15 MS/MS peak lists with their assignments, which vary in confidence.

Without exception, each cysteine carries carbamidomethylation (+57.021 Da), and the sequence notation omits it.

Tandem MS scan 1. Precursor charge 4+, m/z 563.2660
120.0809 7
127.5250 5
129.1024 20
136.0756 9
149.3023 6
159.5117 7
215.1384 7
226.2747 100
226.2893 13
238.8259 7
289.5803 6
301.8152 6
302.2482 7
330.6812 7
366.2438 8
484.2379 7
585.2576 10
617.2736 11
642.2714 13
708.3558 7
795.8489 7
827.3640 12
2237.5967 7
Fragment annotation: 484.24 y4, 795.85 y13++, 330.68 b6++, 642.27 b11++, 827.36 b14++, 129.10 y1-H2O, 708.36 y6-NH3, 136.08 imm Y
Match: SKELTTEIDNNIEQISSYK + a calcium ion in place of two protons (+37.947 Da) (site open)
Posterior probability: 0.40
Next best: -
Neutral mass: 2249.035 Da

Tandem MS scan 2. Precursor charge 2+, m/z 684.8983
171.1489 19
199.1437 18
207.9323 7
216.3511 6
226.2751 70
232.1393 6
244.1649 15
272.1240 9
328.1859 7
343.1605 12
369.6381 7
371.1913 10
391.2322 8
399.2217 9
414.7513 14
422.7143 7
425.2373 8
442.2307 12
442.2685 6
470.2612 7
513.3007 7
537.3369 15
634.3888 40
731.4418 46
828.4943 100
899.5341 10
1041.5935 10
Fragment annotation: 244.16 y2, 537.34 y5, 634.39 y6, 731.44 y7, 828.49 y8, 414.75 y8++, 899.53 y9, 199.14 b2, 328.19 b3, 399.22 b4, 470.26 b5, 171.15 a2, 272.12 EAA internal, 343.16 EAAA internal, 371.19 VEAA internal, 391.23 PPPV internal
Match: VVEAAAPPPPPVPK
Posterior probability: 0.99
Next best: -
PTMs: none | Mass error: +0.6 ppm | Share of listed intensity explained: 70% | Organism: Chlamydomonas reinhardtii | Neutral mass: 1367.782 Da | Residues the ladder does not order: P10-V12, P13-K14

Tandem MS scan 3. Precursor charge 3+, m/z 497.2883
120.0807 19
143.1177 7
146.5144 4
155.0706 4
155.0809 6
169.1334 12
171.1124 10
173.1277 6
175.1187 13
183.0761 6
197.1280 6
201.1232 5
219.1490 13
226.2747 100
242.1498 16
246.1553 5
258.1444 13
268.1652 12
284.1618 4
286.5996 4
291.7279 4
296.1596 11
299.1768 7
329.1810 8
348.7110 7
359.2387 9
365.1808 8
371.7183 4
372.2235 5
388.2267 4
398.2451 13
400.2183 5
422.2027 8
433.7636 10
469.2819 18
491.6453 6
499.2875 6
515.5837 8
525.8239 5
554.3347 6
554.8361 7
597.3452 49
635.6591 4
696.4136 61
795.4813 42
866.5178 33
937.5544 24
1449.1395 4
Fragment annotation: 175.12 y1, 597.35 b5, 299.18 b5++, 696.41 b6, 348.71 b6++, 795.48 b7, 398.25 b7++
Match: LMRVPVVQNYLR with an M+2 precursor
Posterior probability: 0.45
Next best: -
Neutral mass: 1488.843 Da (M+2 peak)

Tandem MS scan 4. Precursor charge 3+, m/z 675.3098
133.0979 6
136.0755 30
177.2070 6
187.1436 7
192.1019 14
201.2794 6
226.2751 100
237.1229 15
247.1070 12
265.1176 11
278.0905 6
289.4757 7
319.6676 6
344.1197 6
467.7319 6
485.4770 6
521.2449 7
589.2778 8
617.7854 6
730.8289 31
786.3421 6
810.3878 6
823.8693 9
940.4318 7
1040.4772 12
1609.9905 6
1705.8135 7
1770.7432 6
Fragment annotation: 521.24 y4, 810.39 y6, 1040.48 y8, 589.28 y9++, 617.79 y10++, 730.83 y12++, 823.87 y14++, 265.12 b2, 786.34 y13-H2O++, 247.11 b2-H2O, 237.12 a2, 136.08 imm Y
Match: YTIGEPEGHTEW[+3.9949]VSCVR
Posterior probability: 0.85
Next best: -
PTMs: oxidation to kynurenine on W12 | Mass error: -1.5 ppm | Share of listed intensity explained: 43% | Neutral mass: 2022.908 Da | Residues the ladder does not order: Y1-T2, G4-E5, P6-E7, T10-E11, W12-V13, S14-R17

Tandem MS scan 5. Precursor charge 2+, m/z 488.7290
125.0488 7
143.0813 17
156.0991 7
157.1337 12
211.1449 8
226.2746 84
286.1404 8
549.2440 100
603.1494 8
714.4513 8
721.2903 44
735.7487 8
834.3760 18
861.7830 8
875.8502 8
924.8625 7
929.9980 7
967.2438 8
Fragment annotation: 549.24 y4, 721.29 y6, 834.38 y7, 143.08 b2, 286.14 LGD internal
Match: AALGDPNM[+31.9898]R
Posterior probability: 0.40
Next best: -
Neutral mass: 975.443 Da

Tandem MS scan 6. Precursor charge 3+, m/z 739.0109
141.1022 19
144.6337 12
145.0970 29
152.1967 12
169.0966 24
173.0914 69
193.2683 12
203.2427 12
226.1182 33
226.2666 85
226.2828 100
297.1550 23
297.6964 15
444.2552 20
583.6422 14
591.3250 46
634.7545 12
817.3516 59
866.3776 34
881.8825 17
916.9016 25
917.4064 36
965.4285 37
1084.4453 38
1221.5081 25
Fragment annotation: 444.26 y4, 591.33 y5, 866.38 y7, 1084.45 y8, 1221.51 y9, 817.35 y13++, 916.90 y16++, 965.43 y17++, 173.09 b2, 145.10 a2, 141.10 PA-CO internal, 169.10 PA internal, 226.12 PAG internal, 297.16 PAGA internal, 917.41 y16++ 13C
Match: TALPAGAPESVHW[+31.9898]CDFPATR
Posterior probability: 0.40
Next best: -
Neutral mass: 2214.011 Da

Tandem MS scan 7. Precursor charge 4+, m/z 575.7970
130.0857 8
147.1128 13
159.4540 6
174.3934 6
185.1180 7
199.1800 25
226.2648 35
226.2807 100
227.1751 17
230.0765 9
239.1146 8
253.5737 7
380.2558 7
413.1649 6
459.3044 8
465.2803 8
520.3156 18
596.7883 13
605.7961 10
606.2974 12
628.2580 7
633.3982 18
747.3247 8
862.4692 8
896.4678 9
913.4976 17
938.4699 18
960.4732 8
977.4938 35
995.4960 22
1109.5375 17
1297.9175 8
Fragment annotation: 147.11 y1, 520.32 y4, 633.40 y5, 862.47 y7, 977.49 y8, 227.18 b2, 465.28 b4, 938.47 b8, 995.50 b9, 1109.54 b10, 605.80 b11++, 130.09 y1-NH3, 913.50 y8-CH4SO, 960.47 y8-NH3, 596.79 b11-H2O++, 199.18 a2, 230.08 DN internal, 239.11 TH internal, 606.30 b11++ 13C
Match: IITHPNFN[+0.9840]GNTLDNDIM[+15.9949]LIK
Posterior probability: 0.85
Next best: IITHPN[+0.9840]FNGNTLDNDIM[+15.9949]LIK (prob. 0.15)
The peaks do not settle the modification site.
PTMs: deamidation on N8 and oxidation on M17 | Mass error: +3.1 ppm | Share of listed intensity explained: 57% | Organism: Sus scrofa | Neutral mass: 2299.159 Da | Residues the ladder does not order: T3-H4, P5-N8, N14-D15, M17-I19

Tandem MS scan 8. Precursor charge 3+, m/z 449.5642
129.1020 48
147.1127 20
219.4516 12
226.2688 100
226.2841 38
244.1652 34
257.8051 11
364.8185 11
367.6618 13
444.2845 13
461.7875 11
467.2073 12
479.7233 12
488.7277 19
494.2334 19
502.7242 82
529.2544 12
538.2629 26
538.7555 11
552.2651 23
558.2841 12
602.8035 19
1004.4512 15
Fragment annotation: 147.11 y1, 244.17 y2, 602.80 y13++, 367.66 b8++, 467.21 b11++, 1004.45 b12, 502.72 b12++, 552.27 b13++, 129.10 y1-H2O, 494.23 y11-H2O++, 558.28 y12-H2O++
Match: AAAKPAADGAAAVPK with a calcium ion in place of two protons (+37.947 Da) (unlocalised)
Posterior probability: 0.40
Next best: -
Neutral mass: 1345.671 Da

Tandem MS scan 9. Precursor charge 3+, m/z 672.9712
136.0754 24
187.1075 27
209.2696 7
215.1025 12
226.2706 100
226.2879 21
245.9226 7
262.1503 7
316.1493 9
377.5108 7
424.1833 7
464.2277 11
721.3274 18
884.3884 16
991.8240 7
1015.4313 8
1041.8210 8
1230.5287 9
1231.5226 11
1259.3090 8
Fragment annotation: 262.15 y2, 464.23 y4, 721.33 y6, 884.39 y7, 1015.43 y8, 1230.53 y10, 215.10 b2, 316.15 b3, 187.11 a2, 136.08 imm Y, 1231.52 y10 13C
Match: DVTLN[+0.9840]GSVSQMYQEMASR
Posterior probability: 0.85
Next best: -
PTMs: deamidation on N5 | Mass error: -0.5 ppm | Share of listed intensity explained: 47% | Organism: Chlamydomonas reinhardtii | Neutral mass: 2015.892 Da | Residues the ladder does not order: D1-V2, L4-V8, S9-Q10, Q13-E14, M15-A16, S17-R18

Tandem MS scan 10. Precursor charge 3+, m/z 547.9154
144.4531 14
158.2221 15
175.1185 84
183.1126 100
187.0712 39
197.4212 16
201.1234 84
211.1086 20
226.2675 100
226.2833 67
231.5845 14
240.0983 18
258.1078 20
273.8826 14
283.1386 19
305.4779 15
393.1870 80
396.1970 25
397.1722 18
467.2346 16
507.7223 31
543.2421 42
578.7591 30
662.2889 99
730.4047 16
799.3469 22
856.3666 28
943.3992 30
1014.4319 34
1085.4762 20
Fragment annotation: 175.12 y1, 393.19 y2, 662.29 y5, 799.35 y6, 856.37 y7, 943.40 y8, 1014.43 y9, 507.72 y9++, 1085.48 y10, 543.24 y10++, 578.76 y11++, 211.11 b2-H2O, 397.17 b4-H2O, 201.12 a2, 187.07 EG internal, 240.10 EGA-H2O internal, 258.11 EGA internal
Match: EVEGAAAASGHPGDW[+31.9898]R
Posterior probability: 0.90
Next best: -
PTMs: dioxidation on W15 | Mass error: +3.9 ppm | Share of listed intensity explained: 62% | Organism: Chlamydomonas reinhardtii | Neutral mass: 1640.724 Da | Residues the ladder does not order: E1-A5, P12-D14

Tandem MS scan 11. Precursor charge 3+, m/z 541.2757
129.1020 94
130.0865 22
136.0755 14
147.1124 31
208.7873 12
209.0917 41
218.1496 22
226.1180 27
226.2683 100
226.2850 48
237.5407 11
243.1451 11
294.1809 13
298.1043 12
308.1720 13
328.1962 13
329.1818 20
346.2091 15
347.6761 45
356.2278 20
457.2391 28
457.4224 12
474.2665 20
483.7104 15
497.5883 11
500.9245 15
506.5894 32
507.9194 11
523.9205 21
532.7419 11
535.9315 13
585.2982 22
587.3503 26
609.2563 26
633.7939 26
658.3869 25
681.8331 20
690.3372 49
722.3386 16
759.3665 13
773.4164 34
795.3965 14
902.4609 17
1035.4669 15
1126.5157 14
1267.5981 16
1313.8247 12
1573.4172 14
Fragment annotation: 147.11 y1, 218.15 y2, 346.21 y3, 474.27 y4, 587.35 y5, 294.18 y5++, 658.39 y6, 773.42 y7, 902.46 y8, 633.79 y11++, 690.34 y12++, 243.15 b2, 356.23 b3, 1035.47 b9, 129.10 y1-H2O, 130.09 y1-NH3, 328.20 y3-H2O, 329.18 y3-NH3, 457.24 y4-NH3, 681.83 y12-NH3++, 226.12 b2-NH3
Match: NKLNDLEDALQQAK plus a sodium ion in place of a proton (+21.982 Da), site not determined
Posterior probability: 0.90
Next best: -
Organism: Homo sapiens | Neutral mass: 1620.805 Da

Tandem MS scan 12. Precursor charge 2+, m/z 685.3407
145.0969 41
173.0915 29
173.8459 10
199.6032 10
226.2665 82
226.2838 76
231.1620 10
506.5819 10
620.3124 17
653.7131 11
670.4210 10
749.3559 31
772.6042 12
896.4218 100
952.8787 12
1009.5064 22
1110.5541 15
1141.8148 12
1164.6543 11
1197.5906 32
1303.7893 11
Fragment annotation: 620.31 y4, 749.36 y5, 896.42 y6, 1009.51 y7, 1110.55 y8, 1197.59 y9, 173.09 b2, 145.10 a2
Match: TASTLFEW[+31.9898]VQR
Posterior probability: 0.85
Next best: -
PTMs: dioxidation on W8 | Mass error: -0.4 ppm | Share of listed intensity explained: 51% | Neutral mass: 1368.667 Da | Residues the ladder does not order: T1-A2, W8-R11

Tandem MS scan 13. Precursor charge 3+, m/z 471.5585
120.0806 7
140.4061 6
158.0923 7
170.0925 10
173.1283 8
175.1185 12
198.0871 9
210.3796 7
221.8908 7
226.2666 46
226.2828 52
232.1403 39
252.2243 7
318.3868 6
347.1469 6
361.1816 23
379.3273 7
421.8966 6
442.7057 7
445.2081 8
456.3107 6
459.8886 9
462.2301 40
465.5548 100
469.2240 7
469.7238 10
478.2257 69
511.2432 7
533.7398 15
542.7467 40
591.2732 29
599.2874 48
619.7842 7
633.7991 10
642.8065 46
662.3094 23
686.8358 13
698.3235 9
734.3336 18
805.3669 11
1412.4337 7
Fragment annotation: no ion series assigned
Match: no reliable match
Neutral mass: 1411.654 Da

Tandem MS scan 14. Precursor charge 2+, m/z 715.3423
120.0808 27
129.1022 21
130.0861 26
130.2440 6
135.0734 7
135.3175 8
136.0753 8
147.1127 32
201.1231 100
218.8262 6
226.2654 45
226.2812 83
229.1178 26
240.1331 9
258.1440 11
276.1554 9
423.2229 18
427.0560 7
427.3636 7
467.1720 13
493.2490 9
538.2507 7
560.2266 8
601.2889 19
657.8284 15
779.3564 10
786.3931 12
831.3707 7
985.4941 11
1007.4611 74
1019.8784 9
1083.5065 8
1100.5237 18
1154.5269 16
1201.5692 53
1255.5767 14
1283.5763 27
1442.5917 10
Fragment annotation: 147.11 y1, 276.16 y2, 423.22 y3, 560.23 y4, 786.39 y6, 985.49 y8, 493.25 y8++, 1100.52 y9, 1201.57 y10, 601.29 y10++, 657.83 y11++, 229.12 b2, 1007.46 b9, 1154.53 b10, 1283.58 b11, 129.10 y1-H2O, 130.09 y1-NH3, 258.14 y2-H2O, 1083.51 y9-NH3, 201.12 a2, 1255.58 a11, 120.08 imm F
Match: DLTDAQILDFEK + a sodium ion in place of a proton (+21.982 Da) (site open)
Posterior probability: 0.90
Next best: -
Organism: Chlamydomonas reinhardtii | Neutral mass: 1428.670 Da

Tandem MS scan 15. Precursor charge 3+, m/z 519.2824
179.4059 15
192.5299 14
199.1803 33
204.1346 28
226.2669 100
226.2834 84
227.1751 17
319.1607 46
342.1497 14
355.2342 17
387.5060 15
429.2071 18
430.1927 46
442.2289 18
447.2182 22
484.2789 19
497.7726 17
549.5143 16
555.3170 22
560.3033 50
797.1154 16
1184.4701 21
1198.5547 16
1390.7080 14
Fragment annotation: 204.13 y2, 319.16 y3, 447.22 y4, 560.30 y5, 227.18 b2, 355.23 b3, 484.28 b4, 555.32 b5, 429.21 y4-H2O, 430.19 y4-NH3, 199.18 a2, 442.23 LQEA internal
Match: LLQEAVDNLIQN[+0.9840]GK
Posterior probability: 0.98
Next best: -
PTMs: deamidation on N12 | Mass error: +0.0 ppm | Share of listed intensity explained: 50% | Neutral mass: 1554.825 Da | Residues the ladder does not order: V6-L9, G13-K14

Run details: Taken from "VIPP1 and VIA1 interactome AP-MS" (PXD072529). Species listed for the study: Synechocystis sp. PCC 6803 and Chlamydomonas reinhardtii. Recorded for this sample: extract: co-immunoprecipitation eluate, in-gel trypsin digest. The protease used was trypsin. The fragments were produced by HCD.